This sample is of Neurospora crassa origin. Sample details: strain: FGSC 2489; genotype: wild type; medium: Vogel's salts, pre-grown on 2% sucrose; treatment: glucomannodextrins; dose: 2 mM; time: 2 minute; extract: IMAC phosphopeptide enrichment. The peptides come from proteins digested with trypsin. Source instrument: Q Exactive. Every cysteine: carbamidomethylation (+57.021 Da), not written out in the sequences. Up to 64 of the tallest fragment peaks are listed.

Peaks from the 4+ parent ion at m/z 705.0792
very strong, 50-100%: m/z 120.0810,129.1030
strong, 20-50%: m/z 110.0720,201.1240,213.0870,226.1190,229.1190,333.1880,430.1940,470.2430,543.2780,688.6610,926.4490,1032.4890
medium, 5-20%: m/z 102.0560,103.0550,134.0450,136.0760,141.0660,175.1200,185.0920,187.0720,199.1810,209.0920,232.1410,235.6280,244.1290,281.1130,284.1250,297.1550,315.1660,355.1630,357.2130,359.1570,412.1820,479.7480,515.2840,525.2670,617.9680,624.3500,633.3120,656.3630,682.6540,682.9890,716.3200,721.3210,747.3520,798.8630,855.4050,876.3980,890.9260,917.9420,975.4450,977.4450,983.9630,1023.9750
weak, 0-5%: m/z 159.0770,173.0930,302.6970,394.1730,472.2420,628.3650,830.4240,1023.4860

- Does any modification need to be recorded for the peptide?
  Yes. Reportable: phosphorylation on S14.

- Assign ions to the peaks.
  175.1200: y1 | 232.1410: y2 | 333.1880: y3 | 470.2430: y4 | 235.6280: y4^2+ | 633.3120: y5 | 747.3520: y6 | 876.3980: y7 | 977.4450: y8 | 975.4450: y16^2+ | 721.3210: y18^3+ | 187.0720: b2 | 315.1660: b3 | 430.1940: b4 | 543.2780: b5 | 656.3630: b6 | 798.8630: y13-98^2+ | 855.4050: y14-98^2+ | 890.9260: y15-98^2+ | 926.4490: y16-98^2+ | 983.9630: y17-98^2+ | 1032.4890: y18-98^2+ | 297.1550: b3-18 | 525.2670: b5-18 | 159.0770: a2 | 515.2840: a5 | 628.3650: a6 | 185.0920: internal-PD-28 | 201.1240: internal-DI-28 | 213.0870: internal-PD | 229.1190: internal-DI | 244.1290: internal-DK | 284.1250: internal-PDA | 355.1630: internal-PDAA | 357.2130: internal-KDI | 359.1570: internal-DKD | 472.2420: internal-DKDI | 624.3500: internal-PDAAIR | 102.0560: immonium E | 110.0720: immonium H | 136.0760: immonium Y

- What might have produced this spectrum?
  ADKDIIPDAAIRHS[Phospho]QETENYHTGR (0.95)

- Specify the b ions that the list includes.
  b2, b3, b4, b5 and b6.